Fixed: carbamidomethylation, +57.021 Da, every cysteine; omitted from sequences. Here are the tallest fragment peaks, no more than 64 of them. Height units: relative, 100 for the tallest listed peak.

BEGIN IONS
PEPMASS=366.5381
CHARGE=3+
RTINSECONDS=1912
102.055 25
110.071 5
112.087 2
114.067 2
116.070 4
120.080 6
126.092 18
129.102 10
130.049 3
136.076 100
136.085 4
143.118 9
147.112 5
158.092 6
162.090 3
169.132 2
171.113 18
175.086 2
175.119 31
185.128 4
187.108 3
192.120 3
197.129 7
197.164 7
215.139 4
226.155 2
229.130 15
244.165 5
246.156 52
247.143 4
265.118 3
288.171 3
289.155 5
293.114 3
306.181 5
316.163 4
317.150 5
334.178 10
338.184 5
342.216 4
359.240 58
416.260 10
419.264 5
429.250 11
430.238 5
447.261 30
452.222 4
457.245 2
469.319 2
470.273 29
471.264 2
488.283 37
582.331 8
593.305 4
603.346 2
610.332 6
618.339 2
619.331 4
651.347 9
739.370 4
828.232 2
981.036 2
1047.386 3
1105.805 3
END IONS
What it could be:
- [+42.0106]-KYLYEIAR (0.99)
Calculated monoisotopic mass: 1096.5917 Da; Matched intensity: 74%; Cleavages seen: 7 of 7; Protein: Albumin (ALB, P02768); Neutral mass: 1096.592 Da; Residues the ladder does not order: none
Marked peaks:
  175.119 y1
  246.156 y2
  359.240 y3
  488.283 y4
  651.347 y5
  171.113 b1
  334.178 b2
  447.261 b3
  739.370 b5
  158.092 y1-NH3
  229.130 y2-NH3
  342.216 y3-NH3
  470.273 y4-H2O
  316.163 b2-H2O
  317.150 b2-NH3
  429.250 b3-H2O
  430.238 b3-NH3
  143.118 a1
  306.181 a2
  419.264 a3
  185.128 int IA
  265.118 int YE-CO
  293.114 int YE
  102.055 imm. E
  112.087 imm. R-NH3
  136.076 imm. Y

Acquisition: Sample organism: Homo sapiens. The peptides result from digestion with trypsin. Peptides were fragmented with HCD.